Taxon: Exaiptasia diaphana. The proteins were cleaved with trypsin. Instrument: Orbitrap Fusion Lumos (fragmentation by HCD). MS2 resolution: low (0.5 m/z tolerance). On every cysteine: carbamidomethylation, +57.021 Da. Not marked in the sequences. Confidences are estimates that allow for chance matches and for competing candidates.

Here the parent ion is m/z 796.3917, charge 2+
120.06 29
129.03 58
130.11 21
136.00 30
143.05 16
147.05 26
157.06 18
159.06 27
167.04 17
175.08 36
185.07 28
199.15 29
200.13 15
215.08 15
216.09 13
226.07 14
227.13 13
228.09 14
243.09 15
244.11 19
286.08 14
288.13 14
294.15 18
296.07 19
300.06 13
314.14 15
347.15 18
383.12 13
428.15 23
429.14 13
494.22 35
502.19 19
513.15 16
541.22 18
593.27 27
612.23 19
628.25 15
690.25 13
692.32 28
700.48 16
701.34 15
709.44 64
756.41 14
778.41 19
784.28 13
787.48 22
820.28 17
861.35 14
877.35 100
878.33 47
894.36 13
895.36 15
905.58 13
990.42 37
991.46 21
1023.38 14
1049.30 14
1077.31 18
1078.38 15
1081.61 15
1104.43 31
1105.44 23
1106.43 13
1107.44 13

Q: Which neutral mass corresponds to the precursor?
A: The m/z less the proton mass (1.00728), all multiplied by 2, is 1590.769 Da.

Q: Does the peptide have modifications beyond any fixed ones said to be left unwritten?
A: None.

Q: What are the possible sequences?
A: SSPSENLGQVVFGDR, probability 99%

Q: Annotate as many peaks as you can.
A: y3 +GDR 347.15, y4 +F 494.22, y5 +V 593.27, y6 +V 692.32, y7 +Q 820.28, y8 +G 877.35, y9 +L 990.42, y10 +N 1104.43, y13++ +PSE 709.44, a2 147.05, a3 244.11, b2-H2O or y1-H2O 157.06, y1 or b2 175.08, parent-H2O++ 787.48, immonium F 120.06, y8 isotope 878.33, y9 isotope 991.46, y10 isotope 1105.44